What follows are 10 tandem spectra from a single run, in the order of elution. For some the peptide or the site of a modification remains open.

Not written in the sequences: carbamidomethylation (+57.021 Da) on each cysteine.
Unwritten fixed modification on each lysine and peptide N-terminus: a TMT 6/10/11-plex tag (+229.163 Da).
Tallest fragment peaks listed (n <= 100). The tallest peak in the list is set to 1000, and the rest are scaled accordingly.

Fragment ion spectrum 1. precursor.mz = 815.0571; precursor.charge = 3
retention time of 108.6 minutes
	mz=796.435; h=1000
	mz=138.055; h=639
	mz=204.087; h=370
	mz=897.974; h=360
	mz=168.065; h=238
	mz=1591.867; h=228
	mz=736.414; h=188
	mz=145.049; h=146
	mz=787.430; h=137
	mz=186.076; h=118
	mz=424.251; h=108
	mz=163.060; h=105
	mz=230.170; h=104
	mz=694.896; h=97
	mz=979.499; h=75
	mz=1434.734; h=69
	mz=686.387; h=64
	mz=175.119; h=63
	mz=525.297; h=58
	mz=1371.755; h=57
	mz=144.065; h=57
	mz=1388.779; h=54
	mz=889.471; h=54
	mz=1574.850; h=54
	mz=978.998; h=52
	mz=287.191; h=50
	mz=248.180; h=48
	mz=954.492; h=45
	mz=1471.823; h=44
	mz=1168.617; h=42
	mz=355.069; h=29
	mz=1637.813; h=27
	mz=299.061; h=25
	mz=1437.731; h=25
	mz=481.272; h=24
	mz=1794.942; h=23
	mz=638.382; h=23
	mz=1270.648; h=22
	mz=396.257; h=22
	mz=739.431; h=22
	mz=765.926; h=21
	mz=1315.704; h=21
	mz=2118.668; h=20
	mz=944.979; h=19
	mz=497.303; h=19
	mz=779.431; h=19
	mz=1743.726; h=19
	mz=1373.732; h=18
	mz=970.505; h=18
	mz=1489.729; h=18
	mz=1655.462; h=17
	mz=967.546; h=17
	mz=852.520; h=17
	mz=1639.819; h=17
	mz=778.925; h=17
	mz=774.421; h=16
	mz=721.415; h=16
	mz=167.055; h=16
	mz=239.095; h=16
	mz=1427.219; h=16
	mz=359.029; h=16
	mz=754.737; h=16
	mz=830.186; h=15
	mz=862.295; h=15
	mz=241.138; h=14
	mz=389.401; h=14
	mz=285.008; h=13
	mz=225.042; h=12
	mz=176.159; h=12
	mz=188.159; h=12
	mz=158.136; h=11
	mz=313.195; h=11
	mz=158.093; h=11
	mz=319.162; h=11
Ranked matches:
1) GHTLTLN[Glycan:HexNAc2Hex4]FTR - fairly high, 90%
Calculated mass: 2442.1475 Da
Precursor error: +0.8 ppm
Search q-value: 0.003
Order not fixed by the main ion series: N7-T9
Fragment matches:
* 175.119 = y1
* 287.191 = b1
* 424.251 = b2
* 525.297 = b3
* 638.382 = b4
* 739.431 = b5
* 852.520 = b6
* 158.093 = y1-NH3
* 721.415 = b5-H2O
* 396.257 = a2
* 497.303 = a3
* 138.055 = HexNAc fragment oxonium
* 144.065 = HexNAc fragment oxonium
* 168.065 = HexNAc-2H2O oxonium
* 186.076 = HexNAc-H2O oxonium
* 204.087 = HexNAc oxonium
* 694.896 = Y0 2+
* 796.435 = Y1 2+
* 897.974 = Y2 2+
* 978.998 = Y3 2+
* 1388.779 = Y0
* 1591.867 = Y1
* 1794.942 = Y2
* 230.170 = tag ion
* 979.499 = Y3 2+ isotope

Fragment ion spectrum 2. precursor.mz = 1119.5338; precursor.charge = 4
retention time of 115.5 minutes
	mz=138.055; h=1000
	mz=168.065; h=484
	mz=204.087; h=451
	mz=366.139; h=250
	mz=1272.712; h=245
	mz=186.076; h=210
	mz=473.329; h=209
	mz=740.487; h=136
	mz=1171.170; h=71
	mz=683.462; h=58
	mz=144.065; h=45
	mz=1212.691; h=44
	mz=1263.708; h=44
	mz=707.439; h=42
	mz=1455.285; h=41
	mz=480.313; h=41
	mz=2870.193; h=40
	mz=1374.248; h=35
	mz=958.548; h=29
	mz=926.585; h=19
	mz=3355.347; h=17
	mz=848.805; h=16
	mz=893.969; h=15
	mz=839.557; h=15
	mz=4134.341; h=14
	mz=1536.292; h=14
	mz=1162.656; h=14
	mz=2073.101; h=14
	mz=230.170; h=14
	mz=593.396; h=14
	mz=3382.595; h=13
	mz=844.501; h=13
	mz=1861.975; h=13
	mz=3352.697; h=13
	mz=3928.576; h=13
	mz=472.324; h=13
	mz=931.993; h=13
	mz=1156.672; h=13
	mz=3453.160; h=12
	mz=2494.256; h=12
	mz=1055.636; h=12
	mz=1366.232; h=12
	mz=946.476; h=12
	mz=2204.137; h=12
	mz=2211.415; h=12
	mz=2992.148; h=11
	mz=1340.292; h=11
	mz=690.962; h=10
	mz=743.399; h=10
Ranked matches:
1) LHINHNNLTESVGPLPK plus an N-glycan near 2134 Da; its composition is open - fairly high, 90%
Fragment matches:
* 473.329 = y2
* 683.462 = y4
* 740.487 = y5
* 839.557 = y6
* 926.585 = y7
* 1055.636 = y8
* 1156.672 = y9
* 480.313 = b2
* 593.396 = b3
* 707.439 = b4
* 844.501 = b5
* 958.548 = b6
* 138.055 = HexNAc fragment oxonium
* 144.065 = HexNAc fragment oxonium
* 168.065 = HexNAc-2H2O oxonium
* 186.076 = HexNAc-H2O oxonium
* 204.087 = HexNAc oxonium
* 366.139 = HexHexNAc oxonium
* 848.805 = Y1 3+
* 1171.170 = Y0 2+
* 1272.712 = Y1 2+
* 1374.248 = Y2 2+
* 1455.285 = Y3 2+
* 1536.292 = Y4 2+
* 230.170 = tag ion

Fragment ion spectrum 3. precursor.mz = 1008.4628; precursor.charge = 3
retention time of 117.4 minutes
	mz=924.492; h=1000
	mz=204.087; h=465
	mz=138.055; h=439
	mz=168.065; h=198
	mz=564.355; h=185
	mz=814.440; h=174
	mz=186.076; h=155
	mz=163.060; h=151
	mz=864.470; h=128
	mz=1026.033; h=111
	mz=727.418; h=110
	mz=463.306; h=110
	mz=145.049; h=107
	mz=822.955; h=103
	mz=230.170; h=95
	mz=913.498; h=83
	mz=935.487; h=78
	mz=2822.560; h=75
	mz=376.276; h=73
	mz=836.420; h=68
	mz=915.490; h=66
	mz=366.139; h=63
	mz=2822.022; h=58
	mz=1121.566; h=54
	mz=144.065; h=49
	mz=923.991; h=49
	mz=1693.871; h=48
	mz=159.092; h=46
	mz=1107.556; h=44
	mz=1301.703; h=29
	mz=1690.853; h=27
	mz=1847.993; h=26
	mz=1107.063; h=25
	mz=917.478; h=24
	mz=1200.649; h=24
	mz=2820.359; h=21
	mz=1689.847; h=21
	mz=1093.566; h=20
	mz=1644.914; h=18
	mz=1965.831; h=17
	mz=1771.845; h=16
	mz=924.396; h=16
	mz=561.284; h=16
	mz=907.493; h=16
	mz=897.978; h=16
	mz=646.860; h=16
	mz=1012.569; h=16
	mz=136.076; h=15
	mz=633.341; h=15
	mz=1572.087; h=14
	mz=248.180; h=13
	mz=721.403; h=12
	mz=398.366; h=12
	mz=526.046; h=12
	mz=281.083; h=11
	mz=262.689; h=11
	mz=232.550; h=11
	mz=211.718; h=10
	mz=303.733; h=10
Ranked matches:
1) N[Glycan:HexNAc2Hex6]TTSVWYTSK - fairly high, 90%
Calculated mass: 3022.3682 Da
Precursor error: -0.5 ppm
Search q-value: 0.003
Order not fixed by the main ion series: T3-S4
Fragment matches:
* 376.276 = y1
* 463.306 = y2
* 564.355 = y3
* 727.418 = y4
* 913.498 = y5
* 1012.569 = y6
* 1200.649 = y8
* 1301.703 = y9
* 633.341 = b4
* 138.055 = HexNAc fragment oxonium
* 144.065 = HexNAc fragment oxonium
* 168.065 = HexNAc-2H2O oxonium
* 186.076 = HexNAc-H2O oxonium
* 204.087 = HexNAc oxonium
* 366.139 = HexHexNAc oxonium
* 822.955 = Y0 2+
* 924.492 = Y1 2+
* 1026.033 = Y2 2+
* 1107.063 = Y3 2+
* 1644.914 = Y0
* 1847.993 = Y1
* 136.076 = imm Y
* 159.092 = imm W
* 230.170 = tag ion
* 1107.556 = Y3 2+ isotope

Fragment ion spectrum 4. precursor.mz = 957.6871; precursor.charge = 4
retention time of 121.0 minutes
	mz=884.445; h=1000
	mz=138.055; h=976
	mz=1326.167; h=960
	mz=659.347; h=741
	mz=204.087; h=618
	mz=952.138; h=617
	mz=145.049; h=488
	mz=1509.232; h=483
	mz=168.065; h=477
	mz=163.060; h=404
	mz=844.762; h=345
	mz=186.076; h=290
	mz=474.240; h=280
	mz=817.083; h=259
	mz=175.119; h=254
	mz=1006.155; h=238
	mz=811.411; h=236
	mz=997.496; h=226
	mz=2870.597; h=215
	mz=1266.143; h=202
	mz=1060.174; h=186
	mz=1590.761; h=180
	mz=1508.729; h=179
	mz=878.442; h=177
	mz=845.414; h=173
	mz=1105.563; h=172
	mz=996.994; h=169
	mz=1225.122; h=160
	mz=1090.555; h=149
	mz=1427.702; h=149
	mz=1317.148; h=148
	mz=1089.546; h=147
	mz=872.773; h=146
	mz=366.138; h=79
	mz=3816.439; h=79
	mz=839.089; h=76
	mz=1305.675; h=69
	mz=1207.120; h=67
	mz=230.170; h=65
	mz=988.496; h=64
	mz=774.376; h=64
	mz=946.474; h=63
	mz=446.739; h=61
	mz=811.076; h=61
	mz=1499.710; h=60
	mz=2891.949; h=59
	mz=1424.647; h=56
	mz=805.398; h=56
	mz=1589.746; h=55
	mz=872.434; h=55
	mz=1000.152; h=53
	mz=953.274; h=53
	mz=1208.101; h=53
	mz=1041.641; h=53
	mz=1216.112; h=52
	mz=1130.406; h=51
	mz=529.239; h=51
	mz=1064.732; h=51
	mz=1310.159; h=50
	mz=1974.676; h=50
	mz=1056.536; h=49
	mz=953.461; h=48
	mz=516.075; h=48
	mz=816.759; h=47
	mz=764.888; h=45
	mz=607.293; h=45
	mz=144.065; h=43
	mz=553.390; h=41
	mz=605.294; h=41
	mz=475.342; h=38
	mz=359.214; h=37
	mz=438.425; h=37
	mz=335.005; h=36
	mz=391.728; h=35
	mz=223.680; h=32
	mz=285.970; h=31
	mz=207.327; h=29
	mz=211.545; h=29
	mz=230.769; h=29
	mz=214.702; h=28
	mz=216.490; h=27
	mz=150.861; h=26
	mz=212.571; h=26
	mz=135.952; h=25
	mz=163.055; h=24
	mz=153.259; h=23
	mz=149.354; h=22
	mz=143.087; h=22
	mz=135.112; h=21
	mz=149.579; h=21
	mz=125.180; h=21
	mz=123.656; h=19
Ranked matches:
1) EDVYRN[Glycan:HexNAc2Hex6]HSIFLADINQER picked at isotope +1 - fairly high, 90%
Calculated mass: 3825.7153 Da
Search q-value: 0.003
Order not fixed by the main ion series: V3-R5, N6-H7, S8-I9, F10-L11, I14-E17
Fragment matches:
* 175.119 = y1
* 659.347 = y5
* 774.376 = y6
* 845.414 = y7
* 1105.563 = y9
* 1305.675 = y11
* 359.214 = b1
* 474.240 = b2
* 446.739 = b5 2+
* 529.239 = y4-NH3
* 988.496 = b6-H2O
* 607.293 = b8-NH3 2+
* 138.055 = HexNAc fragment oxonium
* 144.065 = HexNAc fragment oxonium
* 168.065 = HexNAc-2H2O oxonium
* 186.076 = HexNAc-H2O oxonium
* 204.087 = HexNAc oxonium
* 366.138 = HexHexNAc oxonium
* 816.759 = Y0 3+
* 884.445 = Y1 3+
* 952.138 = Y2 3+
* 1006.155 = Y3 3+
* 1060.174 = Y4 3+
* 1326.167 = Y1 2+
* 1427.702 = Y2 2+
* 1508.729 = Y3 2+
* 1589.746 = Y4 2+
* 230.170 = tag ion
* 1509.232 = Y3 2+ isotope

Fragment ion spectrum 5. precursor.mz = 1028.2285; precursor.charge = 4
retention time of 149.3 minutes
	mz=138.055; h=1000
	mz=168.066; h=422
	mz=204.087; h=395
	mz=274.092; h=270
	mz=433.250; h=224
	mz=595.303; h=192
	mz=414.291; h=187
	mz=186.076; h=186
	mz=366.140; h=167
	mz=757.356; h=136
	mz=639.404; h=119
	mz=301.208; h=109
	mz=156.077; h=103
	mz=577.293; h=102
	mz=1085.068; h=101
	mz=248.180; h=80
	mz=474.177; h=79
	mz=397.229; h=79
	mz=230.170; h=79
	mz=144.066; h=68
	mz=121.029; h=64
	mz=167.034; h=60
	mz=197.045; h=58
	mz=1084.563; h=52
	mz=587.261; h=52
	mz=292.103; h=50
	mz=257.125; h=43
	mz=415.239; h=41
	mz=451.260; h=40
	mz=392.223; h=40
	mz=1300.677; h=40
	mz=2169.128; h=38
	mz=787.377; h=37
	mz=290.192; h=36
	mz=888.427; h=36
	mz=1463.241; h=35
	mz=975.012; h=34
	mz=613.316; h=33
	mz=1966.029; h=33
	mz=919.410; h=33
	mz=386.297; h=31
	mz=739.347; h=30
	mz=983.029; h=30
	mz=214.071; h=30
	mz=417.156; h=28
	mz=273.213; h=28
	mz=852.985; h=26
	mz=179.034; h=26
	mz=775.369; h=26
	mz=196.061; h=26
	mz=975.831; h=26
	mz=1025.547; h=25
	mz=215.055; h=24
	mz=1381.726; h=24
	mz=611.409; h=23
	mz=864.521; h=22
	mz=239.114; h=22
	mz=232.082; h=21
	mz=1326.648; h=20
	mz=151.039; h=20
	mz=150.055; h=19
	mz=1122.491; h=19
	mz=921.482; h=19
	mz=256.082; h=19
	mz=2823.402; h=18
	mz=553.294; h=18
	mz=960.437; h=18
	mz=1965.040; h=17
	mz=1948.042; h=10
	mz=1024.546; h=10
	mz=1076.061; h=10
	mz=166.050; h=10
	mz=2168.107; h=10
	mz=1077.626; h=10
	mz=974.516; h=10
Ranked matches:
1) ALPQPQNVTSLLGCTH carrying about 2143 Da of N-glycan of unsettled composition, taking the precursor as the M+2 isotope peak - fairly high, 90%
Fragment matches:
* 156.077 = y1
* 257.125 = y2
* 417.156 = y3
* 474.177 = y4
* 587.261 = y5
* 787.377 = y7
* 888.427 = y8
* 1326.648 = y12
* 301.208 = b1
* 414.291 = b2
* 639.404 = b4
* 864.521 = b6
* 1077.626 = b8
* 239.114 = y2-H2O
* 273.213 = a1
* 386.297 = a2
* 611.409 = a4
* 138.055 = HexNAc fragment oxonium
* 144.066 = HexNAc fragment oxonium
* 168.066 = HexNAc-2H2O oxonium
* 186.076 = HexNAc-H2O oxonium
* 204.087 = HexNAc oxonium
* 366.140 = HexHexNAc oxonium
* 983.029 = Y0 2+
* 1084.563 = Y1 2+
* 1965.040 = Y0
* 2168.107 = Y1
* 230.170 = tag ion
* 1085.068 = Y1 2+ isotope
* 1966.029 = Y0 isotope

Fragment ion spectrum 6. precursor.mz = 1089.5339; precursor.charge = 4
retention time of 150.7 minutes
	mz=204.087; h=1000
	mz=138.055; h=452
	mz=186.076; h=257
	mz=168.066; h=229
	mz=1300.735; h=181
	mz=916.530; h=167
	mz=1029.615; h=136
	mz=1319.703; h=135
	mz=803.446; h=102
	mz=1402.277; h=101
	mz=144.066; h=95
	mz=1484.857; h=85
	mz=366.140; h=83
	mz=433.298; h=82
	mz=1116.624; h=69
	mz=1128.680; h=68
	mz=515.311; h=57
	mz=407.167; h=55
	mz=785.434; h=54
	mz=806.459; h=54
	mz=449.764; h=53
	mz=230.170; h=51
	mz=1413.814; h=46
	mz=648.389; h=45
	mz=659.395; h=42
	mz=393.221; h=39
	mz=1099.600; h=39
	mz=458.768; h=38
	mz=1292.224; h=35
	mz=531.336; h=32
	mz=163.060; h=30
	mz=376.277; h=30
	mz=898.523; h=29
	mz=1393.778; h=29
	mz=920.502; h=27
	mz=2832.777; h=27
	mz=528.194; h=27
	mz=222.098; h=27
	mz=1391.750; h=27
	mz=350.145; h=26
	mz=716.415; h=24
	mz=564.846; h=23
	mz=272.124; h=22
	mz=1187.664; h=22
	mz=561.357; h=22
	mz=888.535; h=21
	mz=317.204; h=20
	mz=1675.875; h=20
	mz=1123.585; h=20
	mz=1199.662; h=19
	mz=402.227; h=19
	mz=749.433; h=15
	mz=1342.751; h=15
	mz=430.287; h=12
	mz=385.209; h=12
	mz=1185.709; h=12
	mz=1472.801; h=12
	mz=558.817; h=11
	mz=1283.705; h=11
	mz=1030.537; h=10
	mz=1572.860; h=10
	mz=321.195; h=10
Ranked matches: unassigned

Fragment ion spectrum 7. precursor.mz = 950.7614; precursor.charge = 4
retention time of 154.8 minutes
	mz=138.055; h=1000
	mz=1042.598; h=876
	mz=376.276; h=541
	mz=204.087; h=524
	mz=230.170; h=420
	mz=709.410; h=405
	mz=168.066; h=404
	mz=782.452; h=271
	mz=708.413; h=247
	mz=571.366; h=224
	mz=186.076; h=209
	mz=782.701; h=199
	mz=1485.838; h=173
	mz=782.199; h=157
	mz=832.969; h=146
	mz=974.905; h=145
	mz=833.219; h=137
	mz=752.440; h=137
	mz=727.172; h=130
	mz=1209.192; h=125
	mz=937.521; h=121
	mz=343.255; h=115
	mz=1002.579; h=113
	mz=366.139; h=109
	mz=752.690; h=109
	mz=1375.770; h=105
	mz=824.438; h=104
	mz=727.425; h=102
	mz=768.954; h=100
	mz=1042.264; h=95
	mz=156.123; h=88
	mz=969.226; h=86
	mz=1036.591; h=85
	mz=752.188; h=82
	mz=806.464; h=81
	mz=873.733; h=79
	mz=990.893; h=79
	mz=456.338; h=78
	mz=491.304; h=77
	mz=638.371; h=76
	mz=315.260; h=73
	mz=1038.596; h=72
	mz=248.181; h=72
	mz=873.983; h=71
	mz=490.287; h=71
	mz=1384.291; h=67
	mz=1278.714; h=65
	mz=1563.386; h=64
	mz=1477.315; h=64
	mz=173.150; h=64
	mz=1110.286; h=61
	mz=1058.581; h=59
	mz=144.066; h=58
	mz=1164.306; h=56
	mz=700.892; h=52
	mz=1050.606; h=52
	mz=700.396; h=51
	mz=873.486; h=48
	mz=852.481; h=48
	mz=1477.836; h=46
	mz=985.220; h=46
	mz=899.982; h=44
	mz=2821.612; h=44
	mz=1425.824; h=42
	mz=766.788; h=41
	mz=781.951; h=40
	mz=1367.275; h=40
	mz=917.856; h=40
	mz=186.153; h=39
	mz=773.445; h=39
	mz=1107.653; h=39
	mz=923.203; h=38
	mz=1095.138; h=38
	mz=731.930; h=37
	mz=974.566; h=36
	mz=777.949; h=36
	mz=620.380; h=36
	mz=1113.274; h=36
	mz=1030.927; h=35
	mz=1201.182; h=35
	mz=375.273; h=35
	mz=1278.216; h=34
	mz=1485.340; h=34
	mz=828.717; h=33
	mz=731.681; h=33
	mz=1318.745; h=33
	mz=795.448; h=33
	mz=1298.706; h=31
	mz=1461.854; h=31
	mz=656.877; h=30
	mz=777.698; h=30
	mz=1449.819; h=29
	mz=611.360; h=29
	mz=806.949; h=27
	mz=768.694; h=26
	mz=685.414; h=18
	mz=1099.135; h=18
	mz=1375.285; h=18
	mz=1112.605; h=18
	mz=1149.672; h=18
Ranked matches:
1) LIDNNKTEKEILDAFDK with an N-glycan of about 876 Da, composition not settled, taking the precursor as the M+1 isotope peak - fairly high, 90%
Fragment matches:
* 376.276 = y1
* 491.304 = y2
* 638.371 = y3
* 709.410 = y4
* 824.438 = y5
* 937.521 = y6
* 1050.606 = y7
* 768.954 = y9 2+
* 343.255 = b1
* 456.338 = b2
* 571.366 = b3
* 685.414 = b4
* 1107.653 = b13 2+
* 620.380 = b7-H2O 2+
* 1099.135 = b13-NH3 2+
* 315.260 = a1
* 138.055 = HexNAc fragment oxonium
* 144.066 = HexNAc fragment oxonium
* 168.066 = HexNAc-2H2O oxonium
* 186.076 = HexNAc-H2O oxonium
* 204.087 = HexNAc oxonium
* 366.139 = HexHexNAc oxonium
* 782.199 = Y1 4+
* 832.969 = Y2 4+
* 873.486 = Y3 4+
* 974.905 = Y0 3+
* 1042.598 = Y1 3+
* 1110.286 = Y2 3+
* 1164.306 = Y3 3+
* 1461.854 = Y0 2+
* 1563.386 = Y1 2+
* 230.170 = tag ion
* 782.452 = Y1 4+ isotope
* 782.701 = Y1 4+ 2nd isotope
* 833.219 = Y2 4+ isotope
* 873.733 = Y3 4+ isotope
* 873.983 = Y3 4+ 2nd isotope

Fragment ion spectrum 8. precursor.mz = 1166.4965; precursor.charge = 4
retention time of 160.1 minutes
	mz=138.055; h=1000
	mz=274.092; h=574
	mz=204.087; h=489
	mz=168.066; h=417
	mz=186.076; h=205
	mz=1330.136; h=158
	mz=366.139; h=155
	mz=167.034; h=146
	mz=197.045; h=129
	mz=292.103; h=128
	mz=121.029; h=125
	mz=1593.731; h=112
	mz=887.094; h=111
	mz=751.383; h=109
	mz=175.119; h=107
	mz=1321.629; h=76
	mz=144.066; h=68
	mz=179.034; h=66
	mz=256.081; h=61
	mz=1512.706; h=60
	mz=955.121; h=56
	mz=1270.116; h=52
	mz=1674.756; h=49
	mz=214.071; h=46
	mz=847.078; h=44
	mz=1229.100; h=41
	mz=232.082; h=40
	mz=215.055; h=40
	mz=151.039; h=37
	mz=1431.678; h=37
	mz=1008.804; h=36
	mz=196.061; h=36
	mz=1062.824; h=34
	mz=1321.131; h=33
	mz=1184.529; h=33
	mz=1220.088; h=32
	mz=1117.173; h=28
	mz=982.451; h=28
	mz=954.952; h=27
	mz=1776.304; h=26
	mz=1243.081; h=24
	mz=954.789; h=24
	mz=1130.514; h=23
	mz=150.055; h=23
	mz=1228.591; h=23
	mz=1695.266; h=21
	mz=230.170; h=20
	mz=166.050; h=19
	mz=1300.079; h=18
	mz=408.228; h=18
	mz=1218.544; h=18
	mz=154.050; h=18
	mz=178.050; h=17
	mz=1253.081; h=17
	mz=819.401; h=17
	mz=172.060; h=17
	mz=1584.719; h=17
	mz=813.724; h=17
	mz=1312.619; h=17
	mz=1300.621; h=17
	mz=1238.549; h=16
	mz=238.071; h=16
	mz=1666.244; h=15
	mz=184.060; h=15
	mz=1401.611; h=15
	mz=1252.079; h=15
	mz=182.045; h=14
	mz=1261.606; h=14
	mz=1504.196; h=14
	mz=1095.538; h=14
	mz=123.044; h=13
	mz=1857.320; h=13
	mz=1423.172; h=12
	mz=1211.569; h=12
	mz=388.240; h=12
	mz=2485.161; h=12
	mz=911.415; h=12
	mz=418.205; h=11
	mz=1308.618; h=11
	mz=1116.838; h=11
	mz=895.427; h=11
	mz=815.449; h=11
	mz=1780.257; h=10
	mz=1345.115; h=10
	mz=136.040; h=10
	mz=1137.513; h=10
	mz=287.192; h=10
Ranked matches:
1) GTFTDCALAN[Glycan:HexNAc4Hex5NeuAc2]MTEQIRQDR picked at isotope +2 - fairly high, 90%
Calculated mass: 4659.9511 Da
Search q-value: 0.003
Order not fixed by the main ion series: F3-D5, A9-T12, Q14-R16, Q17-D18
Fragment matches:
* 175.119 = y1
* 418.205 = y3
* 815.449 = y6
* 408.228 = y6 2+
* 287.192 = b1
* 388.240 = b2
* 751.383 = b5
* 911.415 = b6
* 982.451 = b7
* 1095.538 = b8
* 1512.706 = b12
* 138.055 = HexNAc fragment oxonium
* 144.066 = HexNAc fragment oxonium
* 168.066 = HexNAc-2H2O oxonium
* 186.076 = HexNAc-H2O oxonium
* 204.087 = HexNAc oxonium
* 274.092 = NeuAc-H2O oxonium
* 292.103 = NeuAc oxonium
* 366.139 = HexHexNAc oxonium
* 819.401 = Y0 3+
* 887.094 = Y1 3+
* 954.789 = Y2 3+
* 1008.804 = Y3 3+
* 1062.824 = Y4 3+
* 1116.838 = Y5 3+
* 1228.591 = Y0 2+
* 1330.136 = Y1 2+
* 1431.678 = Y2 2+
* 1593.731 = Y4 2+
* 1674.756 = Y5 2+
* 230.170 = tag ion
* 955.121 = Y2 3+ isotope
* 1117.173 = Y5 3+ isotope
* 1229.100 = Y0 2+ isotope

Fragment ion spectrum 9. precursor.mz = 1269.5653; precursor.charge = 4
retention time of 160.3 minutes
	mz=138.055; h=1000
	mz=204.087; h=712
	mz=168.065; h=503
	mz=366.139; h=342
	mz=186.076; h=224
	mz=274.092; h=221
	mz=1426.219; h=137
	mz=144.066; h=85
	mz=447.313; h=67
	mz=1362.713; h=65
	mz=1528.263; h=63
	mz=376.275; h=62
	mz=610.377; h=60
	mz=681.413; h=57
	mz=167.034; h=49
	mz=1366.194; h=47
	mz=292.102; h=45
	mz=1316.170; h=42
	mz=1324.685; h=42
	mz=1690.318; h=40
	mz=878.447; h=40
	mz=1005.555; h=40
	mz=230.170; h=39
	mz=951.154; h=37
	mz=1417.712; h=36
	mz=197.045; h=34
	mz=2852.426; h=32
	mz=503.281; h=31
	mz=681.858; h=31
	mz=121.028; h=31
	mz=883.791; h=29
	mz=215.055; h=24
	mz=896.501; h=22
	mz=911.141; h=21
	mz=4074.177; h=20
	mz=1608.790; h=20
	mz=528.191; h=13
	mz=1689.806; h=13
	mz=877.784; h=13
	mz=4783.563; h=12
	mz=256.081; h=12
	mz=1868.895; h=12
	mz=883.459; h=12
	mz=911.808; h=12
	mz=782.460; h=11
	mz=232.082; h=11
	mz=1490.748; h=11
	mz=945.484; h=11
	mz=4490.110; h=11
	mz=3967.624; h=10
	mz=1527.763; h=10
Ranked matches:
1) YELRVDLEDFENNTAYAK, glycosylated (about 2426 Da of glycan, composition uncertain), taking the precursor as the M+1 isotope peak - fairly high, 90%
Fragment matches:
* 376.275 = y1
* 447.313 = y2
* 610.377 = y3
* 681.413 = y4
* 782.460 = y5
* 896.501 = y6
* 1005.555 = b6
* 503.281 = b6 2+
* 1362.713 = b9
* 681.858 = b9 2+
* 138.055 = HexNAc fragment oxonium
* 144.066 = HexNAc fragment oxonium
* 168.065 = HexNAc-2H2O oxonium
* 186.076 = HexNAc-H2O oxonium
* 204.087 = HexNAc oxonium
* 366.139 = HexHexNAc oxonium
* 528.191 = Hex2HexNAc oxonium
* 883.459 = Y0 3+
* 951.154 = Y1 3+
* 1324.685 = Y0 2+
* 1426.219 = Y1 2+
* 1527.763 = Y2 2+
* 1608.790 = Y3 2+
* 1689.806 = Y4 2+
* 230.170 = tag ion
* 883.791 = Y0 3+ isotope
* 1690.318 = Y4 2+ isotope

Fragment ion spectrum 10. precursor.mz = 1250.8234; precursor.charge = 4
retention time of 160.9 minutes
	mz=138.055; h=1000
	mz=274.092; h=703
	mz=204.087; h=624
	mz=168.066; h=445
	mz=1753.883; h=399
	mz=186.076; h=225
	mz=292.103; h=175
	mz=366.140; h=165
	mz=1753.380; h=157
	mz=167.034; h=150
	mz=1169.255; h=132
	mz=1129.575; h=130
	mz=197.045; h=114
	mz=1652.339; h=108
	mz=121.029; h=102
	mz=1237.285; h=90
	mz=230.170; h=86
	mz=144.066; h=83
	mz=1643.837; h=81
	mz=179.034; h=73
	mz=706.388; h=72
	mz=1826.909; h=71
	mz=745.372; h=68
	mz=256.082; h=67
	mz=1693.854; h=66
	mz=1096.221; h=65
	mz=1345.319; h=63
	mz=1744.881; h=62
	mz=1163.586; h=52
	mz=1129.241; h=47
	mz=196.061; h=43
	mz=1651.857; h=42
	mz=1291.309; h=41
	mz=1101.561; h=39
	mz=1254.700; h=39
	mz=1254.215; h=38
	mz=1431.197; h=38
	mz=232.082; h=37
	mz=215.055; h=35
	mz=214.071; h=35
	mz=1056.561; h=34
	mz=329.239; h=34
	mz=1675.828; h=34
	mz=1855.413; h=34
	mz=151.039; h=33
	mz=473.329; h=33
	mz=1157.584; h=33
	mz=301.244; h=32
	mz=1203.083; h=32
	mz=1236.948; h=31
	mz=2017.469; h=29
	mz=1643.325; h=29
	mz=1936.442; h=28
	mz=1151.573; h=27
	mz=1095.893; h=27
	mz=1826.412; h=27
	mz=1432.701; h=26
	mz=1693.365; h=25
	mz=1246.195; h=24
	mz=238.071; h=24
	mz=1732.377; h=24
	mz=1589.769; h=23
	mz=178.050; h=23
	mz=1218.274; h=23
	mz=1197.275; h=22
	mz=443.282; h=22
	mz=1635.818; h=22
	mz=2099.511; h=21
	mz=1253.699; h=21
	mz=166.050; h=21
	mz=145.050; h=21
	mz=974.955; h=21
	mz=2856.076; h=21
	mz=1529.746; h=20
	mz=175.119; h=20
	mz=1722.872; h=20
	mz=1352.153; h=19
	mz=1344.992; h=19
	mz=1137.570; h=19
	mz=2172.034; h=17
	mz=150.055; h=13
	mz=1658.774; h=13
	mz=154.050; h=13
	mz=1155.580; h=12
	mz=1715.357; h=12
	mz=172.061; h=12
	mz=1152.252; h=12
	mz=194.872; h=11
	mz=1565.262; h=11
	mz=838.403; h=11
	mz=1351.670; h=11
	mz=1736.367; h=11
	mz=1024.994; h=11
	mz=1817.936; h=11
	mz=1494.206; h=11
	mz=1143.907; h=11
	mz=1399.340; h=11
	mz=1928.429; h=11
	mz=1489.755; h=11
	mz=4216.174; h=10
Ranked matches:
1) VNGTWLQAGVVSWGEGCAQPNRPGIYTR with an N-glycan of about 1696 Da, composition not settled, taking the precursor as the M+2 isotope peak - fairly high, 90%
Fragment matches:
* 175.119 = y1
* 706.388 = y6
* 1432.701 = y12
* 745.372 = y13 2+
* 838.403 = y15 2+
* 974.955 = y17 2+
* 1351.670 = y24 2+
* 329.239 = b1
* 443.282 = b2
* 1056.561 = y9-NH3
* 1658.774 = y15-NH3
* 301.244 = a1
* 138.055 = HexNAc fragment oxonium
* 144.066 = HexNAc fragment oxonium
* 168.066 = HexNAc-2H2O oxonium
* 186.076 = HexNAc-H2O oxonium
* 204.087 = HexNAc oxonium
* 366.140 = HexHexNAc oxonium
* 1101.561 = Y0 3+
* 1169.255 = Y1 3+
* 1236.948 = Y2 3+
* 1344.992 = Y4 3+
* 1651.857 = Y0 2+
* 1753.380 = Y1 2+
* 1826.412 = Y1+Fuc 2+
* 230.170 = tag ion
* 1237.285 = Y2 3+ isotope
* 1345.319 = Y4 3+ isotope
* 1753.883 = Y1 2+ isotope
* 1826.909 = Y1+Fuc 2+ isotope

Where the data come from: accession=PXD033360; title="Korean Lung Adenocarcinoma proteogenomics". The sample was sourced from Homo sapiens. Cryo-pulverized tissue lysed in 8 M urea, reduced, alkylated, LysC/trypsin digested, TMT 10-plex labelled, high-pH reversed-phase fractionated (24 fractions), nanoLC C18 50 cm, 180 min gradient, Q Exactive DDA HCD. Enzyme: trypsin. Instrument = Q Exactive; fragmentation = HCD.